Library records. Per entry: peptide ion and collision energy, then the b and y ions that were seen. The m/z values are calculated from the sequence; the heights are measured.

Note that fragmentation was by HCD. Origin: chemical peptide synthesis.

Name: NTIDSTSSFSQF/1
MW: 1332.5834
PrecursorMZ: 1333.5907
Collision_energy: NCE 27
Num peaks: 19
216.098 90 b2
294.145 40 y2
329.182 35 b3
381.177 67 y3
444.209 100 b4
528.245 30 y4
531.241 59 b5
615.277 50 y5
632.289 54 b6
702.309 82 y6
719.321 24 b7
803.357 54 y7
806.353 32 b8
890.389 37 y8
953.421 48 b9
1005.416 46 y9
1040.453 62 b10
1118.500 27 y10
1168.512 50 b11

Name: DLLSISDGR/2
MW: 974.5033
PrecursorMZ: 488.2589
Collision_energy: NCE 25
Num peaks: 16
175.119 1 y1
229.118 62 b2
232.140 8 y2
274.145 1 y5^2
317.661 1 y6^2
342.202 19 b3
347.167 4 y3
374.203 16 y7^2
429.234 9 b4
430.745 1 y8^2
434.199 32 y4
542.318 1 b5
547.283 29 y5
629.350 1 b6
634.315 100 y6
747.400 49 y7

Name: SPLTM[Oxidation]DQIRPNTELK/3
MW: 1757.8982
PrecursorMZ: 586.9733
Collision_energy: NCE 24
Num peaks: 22
147.113 6 y1
185.092 22 b2
260.197 16 y2
298.176 9 b3
399.224 4 b4
429.246 3 y7^2
485.788 2 y8^2
529.769 2 b9^2
546.259 1 b5
549.817 8 y9^2
578.295 1 b10^2
607.330 8 y10^2
661.286 2 b6
680.848 26 y11^2
685.840 2 b12^2
701.383 3 y6
731.372 100 y12^2
750.362 20 b13^2
787.914 85 y13^2
806.904 4 b14^2
836.440 5 y14^2
902.429 1 b8

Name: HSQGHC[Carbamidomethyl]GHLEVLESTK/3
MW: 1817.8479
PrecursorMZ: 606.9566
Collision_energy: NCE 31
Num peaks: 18
147.113 89 y1
225.098 62 b2
248.160 14 y2
335.193 41 y3
451.178 54 b8^2
507.720 12 b9^2
528.290 17 y9^2
547.237 14 b5
572.241 75 b10^2
621.775 69 b11^2
636.816 15 y11^2
676.388 16 y6
705.346 16 y12^2
733.856 41 y13^2
742.839 15 b13^2
805.430 43 y7
841.402 100 y15^2
918.514 15 y8

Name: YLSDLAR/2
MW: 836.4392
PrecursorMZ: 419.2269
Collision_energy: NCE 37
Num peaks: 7
175.119 52 y1
246.156 9 y2
277.155 4 b2
359.240 82 y3
474.267 11 y4
561.299 100 y5
674.383 27 y6

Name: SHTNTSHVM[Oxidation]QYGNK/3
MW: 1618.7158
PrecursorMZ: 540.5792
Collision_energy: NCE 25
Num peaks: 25
147.113 3 y1
225.098 59 b2
261.156 3 y2
318.177 2 y3
326.146 5 b3
383.167 14 b7^2
428.205 4 y7^2
432.702 5 b8^2
496.735 3 y8^2
506.219 5 b9^2
540.251 8 y9^2
541.237 19 b5
570.249 8 b10^2
590.774 3 y10^2
609.299 2 y5
628.269 4 b6
647.796 19 y11^2
651.780 2 b11^2
680.291 8 b12^2
698.320 100 y12^2
737.312 6 b13^2
756.334 7 y6
765.327 3 b7
855.403 6 y7
1180.542 2 y10

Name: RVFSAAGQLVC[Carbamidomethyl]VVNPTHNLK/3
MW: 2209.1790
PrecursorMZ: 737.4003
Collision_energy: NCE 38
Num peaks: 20
147.113 27 y1
316.679 12 b6^2
345.190 16 b7^2
374.240 12 y3
409.219 6 b8^2
465.761 21 b9^2
511.293 21 y9^2
511.299 21 y4
561.314 31 b5
612.346 6 y5
632.352 37 b6
689.373 20 b7
709.399 45 y6
817.432 100 b8
823.442 33 y7
922.510 21 y8
930.516 51 b9
1021.579 8 y9
1029.584 29 b10
1181.609 24 y10

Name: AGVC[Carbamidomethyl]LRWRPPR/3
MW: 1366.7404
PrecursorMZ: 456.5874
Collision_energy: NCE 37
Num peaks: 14
129.066 16 b2
175.119 100 y1
228.134 2 b3
272.172 3 y2
356.206 4 y5^2
369.224 17 y3
490.799 1 y7^2
500.269 5 b8^2
570.814 7 y8^2
597.322 1 b10^2
620.348 2 y9^2
648.859 4 y10^2
657.350 1 b6
843.429 1 b7

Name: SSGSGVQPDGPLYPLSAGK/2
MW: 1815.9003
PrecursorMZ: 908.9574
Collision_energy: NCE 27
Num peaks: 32
147.113 2 y1
175.071 1 b2
204.134 6 y2
232.093 1 b3
275.171 6 y3
319.125 3 b4
362.203 8 y4
376.146 5 b5
475.215 17 b6
475.287 1 y5
572.340 57 y6
603.273 21 b7
607.824 6 y12^2
671.854 7 y13^2
700.326 1 b8
735.404 10 y7
793.415 1 y16^2
815.353 2 b9
821.925 3 y17^2
865.441 1 y18^2
872.374 2 b10
945.540 6 y9
1002.562 15 y10
1082.511 3 b12
1117.589 5 y11
1214.642 100 y12
1245.575 8 b13
1342.700 11 y13
1441.769 2 y14
1455.711 1 b15
1498.790 2 y15
1613.781 1 b17

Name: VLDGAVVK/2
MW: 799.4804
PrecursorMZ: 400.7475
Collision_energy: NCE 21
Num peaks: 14
213.160 27 b2
246.181 3 y2
294.671 1 y6^2
328.187 2 b3
345.250 1 y3
351.213 3 y7^2
385.208 1 b4
416.287 1 y4
456.245 1 b5
473.308 9 y5
555.314 1 b6
588.335 100 y6
654.382 1 b7
701.419 29 y7

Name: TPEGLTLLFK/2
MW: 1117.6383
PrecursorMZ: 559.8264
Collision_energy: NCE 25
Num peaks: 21
147.113 7 y1
199.108 19 b2
294.181 11 y2
311.202 1 y5^2
328.150 9 b3
367.744 1 y6^2
385.172 2 b4
407.265 5 y3
460.776 2 y8^2
498.256 3 b5
509.303 100 y9^2
520.349 4 y4
599.304 1 b6
621.397 7 y5
712.388 1 b7
734.481 3 y6
791.503 14 y7
825.472 2 b8
920.545 16 y8
972.540 1 b9
1017.598 2 y9

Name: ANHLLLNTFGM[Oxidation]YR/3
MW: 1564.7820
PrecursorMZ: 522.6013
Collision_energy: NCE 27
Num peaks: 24
175.119 4 y1
186.087 1 b2
243.112 1 y3^2
271.623 2 y4^2
275.161 1 b5^2
323.146 8 b3
331.703 1 b6^2
338.182 7 y2
345.157 14 y5^2
388.724 2 b7^2
395.681 5 y6^2
436.230 15 b4
439.248 8 b8^2
452.703 1 y7^2
485.218 6 y3
542.239 100 y4
549.314 35 b5
662.398 22 b6
689.308 42 y5
690.858 1 y11^2
776.441 14 b7
790.355 14 y6
877.489 11 b8
904.398 5 y7